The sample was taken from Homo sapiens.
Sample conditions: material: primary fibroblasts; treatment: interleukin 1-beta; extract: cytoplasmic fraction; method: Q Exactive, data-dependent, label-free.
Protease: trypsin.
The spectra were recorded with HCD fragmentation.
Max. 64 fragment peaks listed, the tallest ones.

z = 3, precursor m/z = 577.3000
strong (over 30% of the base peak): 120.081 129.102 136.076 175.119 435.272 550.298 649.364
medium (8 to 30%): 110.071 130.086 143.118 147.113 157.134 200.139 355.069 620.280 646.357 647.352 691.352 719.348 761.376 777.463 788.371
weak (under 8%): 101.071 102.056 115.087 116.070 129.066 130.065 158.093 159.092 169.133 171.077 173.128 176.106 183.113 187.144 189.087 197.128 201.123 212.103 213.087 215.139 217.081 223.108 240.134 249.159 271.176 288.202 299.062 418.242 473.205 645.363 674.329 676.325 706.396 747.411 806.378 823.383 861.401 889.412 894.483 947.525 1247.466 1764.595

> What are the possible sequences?
1) NSDRFVSM[Oxidation]KVDFIR (strong, 90%)

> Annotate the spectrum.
{"imm(F)": 120.081, "y1-NH3": 158.093, "y1": 175.119, "y2-NH3": 271.176, "y2": 288.202, "y3-NH3": 418.242, "y3": 435.272, "b4": 473.205, "y4": 550.298, "b5": 620.280, "y5": 649.364, "a6": 691.352, "b6": 719.348, "y6": 777.463, "b7-H2O": 788.371, "b7": 806.378, "b8-CH4SO": 889.412, "y8-CH4SO": 947.525}

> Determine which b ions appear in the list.
b4, b5, b6 and b7.

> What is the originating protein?
Phosphoribosyltransferase domain-containing protein 1 (PRTFDC1, Q9NRG1), residues 95 to 108.

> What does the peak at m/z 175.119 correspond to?
Peak m/z 175.119 -> y1: the last residue (R), charge 1+.

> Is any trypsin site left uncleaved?
Yes, 2: after R4 and K9.